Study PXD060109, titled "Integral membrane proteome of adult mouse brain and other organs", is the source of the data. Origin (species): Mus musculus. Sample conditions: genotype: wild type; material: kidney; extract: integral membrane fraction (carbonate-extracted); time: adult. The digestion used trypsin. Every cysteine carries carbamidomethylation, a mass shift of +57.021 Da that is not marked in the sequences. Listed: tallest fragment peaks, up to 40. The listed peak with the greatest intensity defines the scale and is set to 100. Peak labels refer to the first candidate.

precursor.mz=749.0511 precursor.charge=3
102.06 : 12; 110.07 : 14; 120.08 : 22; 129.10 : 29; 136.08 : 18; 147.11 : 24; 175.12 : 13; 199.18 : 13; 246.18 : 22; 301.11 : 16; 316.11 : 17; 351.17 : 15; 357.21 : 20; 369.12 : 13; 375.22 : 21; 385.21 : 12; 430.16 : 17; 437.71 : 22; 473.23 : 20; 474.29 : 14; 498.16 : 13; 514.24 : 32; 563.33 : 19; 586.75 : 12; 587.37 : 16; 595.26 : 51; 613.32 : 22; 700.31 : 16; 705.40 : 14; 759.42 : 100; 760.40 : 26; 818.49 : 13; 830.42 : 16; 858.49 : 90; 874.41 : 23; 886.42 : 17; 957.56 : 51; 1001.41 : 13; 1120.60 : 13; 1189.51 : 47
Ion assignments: 147.11 (y1) | 246.18 (y2) | 375.22 (y3) | 474.29 (y4) | 587.37 (y5) | 759.42 (y7) | 858.49 (y8) | 957.56 (y9) | 301.11 (b3) | 874.41 (b8) | 437.71 (b8++) | 473.23 (b9++) | 1189.51 (b11) | 595.26 (b11++) | 129.10 (y1-H2O) | 357.21 (y3-H2O) | 586.75 (b11-NH3++) | 316.11 (int(AED)) | 385.21 (int(VGDL)) | 430.16 (int(NAED)) | 102.06 (immonium E)
Sequences that fit: {"NGEKMSINAEDVVVGDLVEVK": "very high, 99%"}
Calculated monoisotopic mass: 2244.1308 Da
Error: +0.3 ppm
Protein's organism: Mus musculus
Neutral mass: 2244.131 Da